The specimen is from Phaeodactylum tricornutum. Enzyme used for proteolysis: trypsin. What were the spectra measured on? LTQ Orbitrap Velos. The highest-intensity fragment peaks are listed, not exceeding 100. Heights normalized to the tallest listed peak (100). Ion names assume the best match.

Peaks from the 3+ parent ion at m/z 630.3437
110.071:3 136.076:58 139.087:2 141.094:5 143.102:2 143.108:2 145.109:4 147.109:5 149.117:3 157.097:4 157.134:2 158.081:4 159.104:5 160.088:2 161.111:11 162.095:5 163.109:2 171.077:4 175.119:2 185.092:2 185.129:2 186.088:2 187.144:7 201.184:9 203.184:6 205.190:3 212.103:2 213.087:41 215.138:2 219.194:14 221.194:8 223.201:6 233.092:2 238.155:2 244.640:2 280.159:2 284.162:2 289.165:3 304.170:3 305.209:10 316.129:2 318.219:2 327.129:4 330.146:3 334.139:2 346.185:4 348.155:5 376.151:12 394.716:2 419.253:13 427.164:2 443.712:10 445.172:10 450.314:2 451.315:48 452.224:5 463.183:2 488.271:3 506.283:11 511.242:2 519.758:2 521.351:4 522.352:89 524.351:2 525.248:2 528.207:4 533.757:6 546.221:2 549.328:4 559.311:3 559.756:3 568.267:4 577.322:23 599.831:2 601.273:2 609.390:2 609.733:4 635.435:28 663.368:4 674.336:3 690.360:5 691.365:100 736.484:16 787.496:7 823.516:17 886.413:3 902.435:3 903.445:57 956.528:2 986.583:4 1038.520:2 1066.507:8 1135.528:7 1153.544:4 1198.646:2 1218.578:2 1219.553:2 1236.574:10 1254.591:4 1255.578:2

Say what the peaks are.
| m/z | ion |
|---|---|
| 136.076 | immonium Y |
| 157.134 | int. LA-CO |
| 185.092 | int. PD-CO |
| 185.129 | int. LA |
| 186.088 | int. AN |
| 187.144 | int. TL-CO |
| 212.103 | int. NP |
| 213.087 | int. PD |
| 215.138 | int. TL |
| 305.209 | intact tag |
| 318.219 | y3(2+) |
| 327.129 | int. NPD |
| 376.151 | int. PDY |
| 419.253 | b1 |
| 451.315 | y1 |
| 463.183 | int. PDYS |
| 488.271 | b2-H2O |
| 506.283 | b2 |
| 522.352 | y2 |
| 549.328 | a3 |
| 559.311 | b3-H2O |
| 577.322 | b3 |
| 599.831 | y8(2+) |
| 635.435 | y3 |
| 663.368 | a4 |
| 674.336 | b4-NH3 |
| 691.365 | b4 |
| 736.484 | y4 |
| 823.516 | y5 |
| 886.413 | b6-NH3 |
| 903.445 | b6 |
| 986.583 | y6 |
| 1066.507 | b7 |
| 1135.528 | b8-H2O |
| 1153.544 | b8 |
| 1198.646 | y8 |
| 1236.574 | b9-H2O |
| 1254.591 | b9 |

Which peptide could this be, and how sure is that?
[iTRAQ8plex]-NSANPDYSTLAK[iTRAQ8plex] (0.99)

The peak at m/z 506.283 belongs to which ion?
Ion b2 is the peak at m/z 506.283: the first 2 residues (NS), charge 1+.

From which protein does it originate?
Carboxy-lyase (PHATRDRAFT_56476, B7G2T9), residues 736 to 747.

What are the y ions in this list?
y1, y2, y3, y4, y5, y6 and y8.

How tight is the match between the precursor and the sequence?
The theoretical m/z is 630.3457, which gives an error of -3.1 ppm.